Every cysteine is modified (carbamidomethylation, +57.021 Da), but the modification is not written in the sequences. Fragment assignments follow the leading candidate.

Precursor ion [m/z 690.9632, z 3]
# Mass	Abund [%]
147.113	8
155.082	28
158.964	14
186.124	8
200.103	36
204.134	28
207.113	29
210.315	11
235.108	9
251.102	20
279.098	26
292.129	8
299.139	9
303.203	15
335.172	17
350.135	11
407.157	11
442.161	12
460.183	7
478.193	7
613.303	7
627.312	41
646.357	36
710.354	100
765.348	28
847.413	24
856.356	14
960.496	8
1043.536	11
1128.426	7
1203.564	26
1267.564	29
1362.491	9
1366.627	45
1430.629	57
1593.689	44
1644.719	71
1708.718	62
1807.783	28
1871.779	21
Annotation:
m/z 147.113: y1+
m/z 186.124: y2-H2O+
m/z 200.103: b3+
m/z 204.134: y2+
m/z 207.113: AY-CO internal
m/z 235.108: AY internal
m/z 251.102: YD-CO internal
m/z 279.098: YD internal
m/z 292.129: GAY internal
m/z 303.203: y3+
m/z 350.135: AYD internal
m/z 407.157: GAYD internal
m/z 442.161: YDY internal
m/z 460.183: b5-H2O+
m/z 478.193: b5+
m/z 613.303: y5+
m/z 646.357: y6-CH4SO+
m/z 710.354: y6+
m/z 847.413: y7+
m/z 960.496: y8+
m/z 1043.536: y9-CH4SO+
m/z 1203.564: y10-CH4SO+
m/z 1267.564: y10+
m/z 1366.627: y11-CH4SO+
m/z 1430.629: y11+
m/z 1593.689: y12+
m/z 1644.719: y13-CH4SO+
m/z 1708.718: y13+
m/z 1807.783: y14-CH4SO+
m/z 1871.779: y14+
Potential peptides:
  AGAYDYYCM[Oxidation]LHPYM[Oxidation]VGK (99%)
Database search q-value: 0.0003; From protein: Putative blue (Type 1) copper domain protein (NVIE_003430, A0A060HCS4); Species: Nitrososphaera viennensis; Observed mass: 2069.868 Da; Residues the ladder does not order: A1-A3, C8-M9, Y13-M14

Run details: Organism(s): Nitrososphaera viennensis EN76. Sample conditions: strain: EN76; material: membrane fraction; medium: freshwater medium with ammonium chloride and pyruvate; setting: continuous bioreactor culture; extract: n-dodecyl-beta-D-maltoside solubilised membrane proteins, gel bands. Cleaved with trypsin. Instrument used: Q Exactive HF. Where isotope peaks gave a fragment's charge, it was converted to its singly charged m/z.